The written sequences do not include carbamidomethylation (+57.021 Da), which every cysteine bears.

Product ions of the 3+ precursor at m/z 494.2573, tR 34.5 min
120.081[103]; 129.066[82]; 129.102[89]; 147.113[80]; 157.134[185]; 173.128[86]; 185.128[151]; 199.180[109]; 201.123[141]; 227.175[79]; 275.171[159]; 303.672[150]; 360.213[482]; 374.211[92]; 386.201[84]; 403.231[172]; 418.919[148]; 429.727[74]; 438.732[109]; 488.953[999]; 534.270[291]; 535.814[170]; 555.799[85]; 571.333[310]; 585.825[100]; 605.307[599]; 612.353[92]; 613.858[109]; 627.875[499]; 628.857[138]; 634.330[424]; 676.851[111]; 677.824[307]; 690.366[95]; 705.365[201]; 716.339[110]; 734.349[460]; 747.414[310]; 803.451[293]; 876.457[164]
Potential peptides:
  AGTRTFLEAMQAGK	99%
Modified residues: none; Molecular formula: C63H105N19O20S; Calculated mass: 1479.7504 Da; Precursor mass error: -0.2 ppm; Observed mass: 1479.750 Da
Fragment annotation: 605.307 is y6, 734.349 is y7, 634.330 is b6, 747.414 is b7, 534.270 is y5, 705.365 is y13^2, 403.231 is y4, 876.457 is b8, 275.171 is y3, 676.851 is y12^2, 716.339 is y7-18, 438.732 is b8^2, 120.081 is immonium F, 374.211 is b7^2, 129.102 is y1-18, 386.201 is y4-17, 129.066 is b2, 147.113 is y1, 429.727 is b8-18^2

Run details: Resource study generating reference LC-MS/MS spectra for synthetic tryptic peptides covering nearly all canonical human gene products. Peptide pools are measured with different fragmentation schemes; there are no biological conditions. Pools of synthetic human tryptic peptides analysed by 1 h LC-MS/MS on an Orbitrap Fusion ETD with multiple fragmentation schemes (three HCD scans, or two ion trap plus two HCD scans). How were the ions fragmented? By HCD. The sample consists of synthetic peptides.